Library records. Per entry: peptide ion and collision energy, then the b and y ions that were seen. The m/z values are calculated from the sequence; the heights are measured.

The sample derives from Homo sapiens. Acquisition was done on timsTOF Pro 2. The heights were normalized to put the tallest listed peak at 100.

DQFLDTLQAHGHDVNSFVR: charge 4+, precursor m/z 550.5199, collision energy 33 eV
```
421.256 72 y3+
487.246 99 y8++
508.288 52 y4+
584.286 81 y10++
619.805 76 y11++
622.331 72 y5+
682.323 91 b12++
683.834 75 y12++
721.399 36 y6+
740.376 24 y13++
790.900 56 y14++
836.426 100 y7+
848.414 66 y15++
973.485 71 y8+
1030.506 37 y9+
1032.500 28 b9+
1167.565 58 y10+
1238.603 19 y11+
```

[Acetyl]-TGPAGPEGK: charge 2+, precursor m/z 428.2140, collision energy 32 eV
```
333.177 19 y3+
426.198 17 b5+
430.230 100 y4+
523.251 25 b6+
712.362 16 y8+
```

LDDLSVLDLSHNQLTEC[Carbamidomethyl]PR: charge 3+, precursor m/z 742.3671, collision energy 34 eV
```
272.172 54 y2+
344.145 100 b3+
432.202 59 y3+
457.229 61 b4+
544.261 39 b5+
561.245 35 y4+
577.772 76 y9++
621.288 46 y10++
643.330 6 b6+
662.293 70 y5+
677.830 59 y11++
735.344 49 y12++
756.414 35 b7+
775.377 46 y6+
791.886 41 y13++
841.420 71 y14++
871.441 46 b8+
884.936 55 y15++
903.435 16 y7+
941.478 45 y16++
998.991 64 y17++
1017.478 19 y8+
1056.505 53 y18++
1154.537 19 y9+
1208.616 32 b11+
1241.569 14 y10+
1354.653 34 y11+
1469.680 7 y12+
```

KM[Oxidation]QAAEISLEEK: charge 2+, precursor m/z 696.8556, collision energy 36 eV
```
276.138 97 b2+
605.314 97 y5+
847.441 72 y7+
918.478 100 y8+
988.513 60 b9+
1117.556 68 b10+
1117.573 72 y10+
```

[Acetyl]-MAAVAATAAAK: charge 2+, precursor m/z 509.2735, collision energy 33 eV
```
316.133 50 b3+
415.201 73 b4+
461.272 24 y5+
486.238 48 b5+
532.309 100 y6+
557.275 53 b6+
702.414 10 y8+
729.360 78 b8+
```

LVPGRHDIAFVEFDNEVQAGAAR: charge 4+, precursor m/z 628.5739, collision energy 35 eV
```
213.160 50 b2+
246.156 36 y2+
374.215 30 y4+
445.252 45 y5+
480.275 100 b9++
553.809 33 b10++
573.310 73 y6+
660.394 48 b6+
667.864 31 b12++
672.379 39 y7+
741.399 45 b13++
1030.491 23 y10+
1069.537 31 b19++
```

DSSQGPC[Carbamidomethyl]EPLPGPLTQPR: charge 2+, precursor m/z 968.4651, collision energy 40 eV
```
418.157 60 b4+
475.178 72 b5+
501.278 100 y4+
711.415 41 y6+
861.304 79 b8+
865.489 50 y8+
1071.441 83 b10+
1075.626 26 y10+
1204.668 39 y11+
```